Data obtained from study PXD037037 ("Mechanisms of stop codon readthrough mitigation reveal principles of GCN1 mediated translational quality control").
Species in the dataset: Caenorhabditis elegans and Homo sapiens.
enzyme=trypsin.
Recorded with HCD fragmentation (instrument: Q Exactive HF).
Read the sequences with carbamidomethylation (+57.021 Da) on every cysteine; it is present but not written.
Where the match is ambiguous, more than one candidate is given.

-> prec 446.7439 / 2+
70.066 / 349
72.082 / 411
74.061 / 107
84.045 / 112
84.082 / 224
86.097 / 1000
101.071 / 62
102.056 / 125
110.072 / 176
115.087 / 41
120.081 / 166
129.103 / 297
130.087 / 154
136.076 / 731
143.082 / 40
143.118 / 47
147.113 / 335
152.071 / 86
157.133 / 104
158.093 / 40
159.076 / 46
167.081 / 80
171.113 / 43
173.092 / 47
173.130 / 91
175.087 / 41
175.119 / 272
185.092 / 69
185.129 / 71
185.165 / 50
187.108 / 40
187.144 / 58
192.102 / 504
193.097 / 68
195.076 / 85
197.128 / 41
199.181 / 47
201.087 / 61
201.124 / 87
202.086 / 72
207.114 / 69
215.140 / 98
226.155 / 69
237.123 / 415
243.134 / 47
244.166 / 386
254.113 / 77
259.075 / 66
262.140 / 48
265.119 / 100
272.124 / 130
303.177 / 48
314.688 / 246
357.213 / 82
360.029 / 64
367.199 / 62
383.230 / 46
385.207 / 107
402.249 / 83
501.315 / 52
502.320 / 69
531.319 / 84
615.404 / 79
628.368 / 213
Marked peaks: y1 (147.113); y2 (244.166); y5 (531.319); y6 (628.368); y6++ (314.688); b2 (265.119); y1-H2O (129.103); y1-NH3 (130.087); y2-H2O (226.155); a2 (237.123); int. PS-H2O (167.081); int. SL-CO (173.130); int. PS (185.092); int. SL (201.124); int. PSS-H2O (254.113); int. PSS (272.124); int. PSSL (385.207); imm. P (70.066); imm. T (74.061); imm. K-NH3 (84.082); imm. L/I (86.097); imm. Y (136.076)
Proposed peptide: YTPSSLPK [0.90]
Mods: none; Molecular formula: C41H65N9O13; Theoretical neutral mass: 891.4702 Da; Mass error: +3.4 ppm; Explained intensity: 58%; Cleavages seen: 4 of 7; Source protein: Nose resistant to fluoxetine protein 5 (nrf-5, Q93796); Neutral mass: 891.473 Da; Residues whose order the peaks leave open: Y1-T2, S4-L6